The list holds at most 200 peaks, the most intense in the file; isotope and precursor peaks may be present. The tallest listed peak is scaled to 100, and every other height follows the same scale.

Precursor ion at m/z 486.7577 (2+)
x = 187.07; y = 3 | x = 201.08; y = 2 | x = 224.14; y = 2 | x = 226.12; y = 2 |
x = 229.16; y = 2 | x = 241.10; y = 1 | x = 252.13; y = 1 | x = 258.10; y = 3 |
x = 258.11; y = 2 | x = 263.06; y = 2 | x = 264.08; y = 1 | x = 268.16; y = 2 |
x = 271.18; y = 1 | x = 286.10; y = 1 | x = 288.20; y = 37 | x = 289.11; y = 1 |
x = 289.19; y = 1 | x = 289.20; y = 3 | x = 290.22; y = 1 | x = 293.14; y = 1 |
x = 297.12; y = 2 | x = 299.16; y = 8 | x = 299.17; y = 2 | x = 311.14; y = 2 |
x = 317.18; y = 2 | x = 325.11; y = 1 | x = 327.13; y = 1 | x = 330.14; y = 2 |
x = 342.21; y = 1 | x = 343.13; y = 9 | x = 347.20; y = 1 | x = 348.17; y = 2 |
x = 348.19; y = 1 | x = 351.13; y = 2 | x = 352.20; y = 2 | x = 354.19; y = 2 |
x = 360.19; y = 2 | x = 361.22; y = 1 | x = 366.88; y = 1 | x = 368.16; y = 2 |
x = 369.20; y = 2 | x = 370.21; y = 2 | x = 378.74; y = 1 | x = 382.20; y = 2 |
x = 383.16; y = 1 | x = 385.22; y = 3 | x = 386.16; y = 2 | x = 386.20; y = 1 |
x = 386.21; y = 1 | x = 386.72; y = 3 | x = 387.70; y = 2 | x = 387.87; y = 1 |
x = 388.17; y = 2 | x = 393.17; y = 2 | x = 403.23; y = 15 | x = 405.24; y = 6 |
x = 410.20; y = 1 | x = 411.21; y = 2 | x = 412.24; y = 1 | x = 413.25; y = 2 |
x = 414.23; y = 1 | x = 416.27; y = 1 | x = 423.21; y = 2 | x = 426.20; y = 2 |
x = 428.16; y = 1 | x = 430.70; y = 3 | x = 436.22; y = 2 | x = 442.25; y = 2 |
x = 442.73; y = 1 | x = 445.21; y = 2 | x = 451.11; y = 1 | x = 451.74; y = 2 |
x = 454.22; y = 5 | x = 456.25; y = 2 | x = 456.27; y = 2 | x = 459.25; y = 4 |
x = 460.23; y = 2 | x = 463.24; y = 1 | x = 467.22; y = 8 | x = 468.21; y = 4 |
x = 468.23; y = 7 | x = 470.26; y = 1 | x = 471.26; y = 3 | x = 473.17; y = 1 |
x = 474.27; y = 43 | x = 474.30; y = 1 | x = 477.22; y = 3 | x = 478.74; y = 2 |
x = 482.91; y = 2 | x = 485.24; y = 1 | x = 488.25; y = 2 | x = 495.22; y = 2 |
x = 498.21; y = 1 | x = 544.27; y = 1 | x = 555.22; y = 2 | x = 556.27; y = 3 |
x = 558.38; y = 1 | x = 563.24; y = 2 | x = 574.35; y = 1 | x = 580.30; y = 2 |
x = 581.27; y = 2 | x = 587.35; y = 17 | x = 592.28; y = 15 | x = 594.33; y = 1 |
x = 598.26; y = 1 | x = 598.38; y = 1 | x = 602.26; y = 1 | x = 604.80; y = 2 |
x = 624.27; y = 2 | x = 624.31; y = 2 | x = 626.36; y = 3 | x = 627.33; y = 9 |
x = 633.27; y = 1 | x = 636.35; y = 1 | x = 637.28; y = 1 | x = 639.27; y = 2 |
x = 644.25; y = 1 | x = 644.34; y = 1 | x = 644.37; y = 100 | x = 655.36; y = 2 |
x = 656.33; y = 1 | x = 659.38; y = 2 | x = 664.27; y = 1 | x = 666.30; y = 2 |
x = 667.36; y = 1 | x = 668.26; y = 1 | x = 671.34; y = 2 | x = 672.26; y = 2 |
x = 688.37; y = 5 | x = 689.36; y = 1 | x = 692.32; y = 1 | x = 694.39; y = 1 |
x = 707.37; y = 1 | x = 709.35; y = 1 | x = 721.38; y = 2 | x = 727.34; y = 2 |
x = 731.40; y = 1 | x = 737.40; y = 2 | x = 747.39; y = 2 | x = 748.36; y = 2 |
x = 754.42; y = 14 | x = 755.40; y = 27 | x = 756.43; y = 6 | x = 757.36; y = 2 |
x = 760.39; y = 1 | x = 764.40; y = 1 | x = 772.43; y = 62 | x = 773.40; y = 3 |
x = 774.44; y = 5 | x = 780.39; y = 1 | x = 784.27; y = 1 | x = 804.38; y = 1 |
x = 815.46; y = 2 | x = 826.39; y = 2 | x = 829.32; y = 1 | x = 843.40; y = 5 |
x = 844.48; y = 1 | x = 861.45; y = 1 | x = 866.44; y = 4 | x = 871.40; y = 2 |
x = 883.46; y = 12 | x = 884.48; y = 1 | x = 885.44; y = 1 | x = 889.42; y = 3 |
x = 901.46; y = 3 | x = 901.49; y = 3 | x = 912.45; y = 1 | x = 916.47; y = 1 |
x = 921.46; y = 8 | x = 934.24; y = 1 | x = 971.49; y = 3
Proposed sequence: AEQGLADLR (confident)
Elemental formula: C40H69N13O15 | Calculated monoisotopic mass: 971.5036 Da | Share of listed intensity explained: 55% | Protein: Polar flagellum positioning protein pflI (pflI, A0A0H3CB90) | Location: 54-62 | Measured neutral mass: 971.501 Da | Stretches of unproven order: L8-R9
Fragment ions: 288.20 y2, 403.23 y3, 474.27 y4, 587.35 y5, 644.37 y6, 772.43 y7, 386.72 y7++, 901.49 y8, 201.08 b2, 386.16 b4, 271.18 y2-NH3, 385.22 y3-H2O, 386.21 y3-NH3, 456.25 y4-H2O, 626.36 y6-H2O, 627.33 y6-NH3, 754.42 y7-H2O, 755.40 y7-NH3, 883.46 y8-H2O, 442.73 y8-NH3++, 311.14 b3-H2O, 368.16 b4-H2O, 780.39 b8-H2O, 258.11 int. EQ, 370.21 int. QGLA

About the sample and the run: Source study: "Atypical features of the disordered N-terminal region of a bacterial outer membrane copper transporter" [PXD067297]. The origin of the sample is Caulobacter vibrioides NA1000. Sample details: strain: NA1000; medium: PYE. Peptides were produced with trypsin as the protease. Note that the instrument was timsTOF Pro.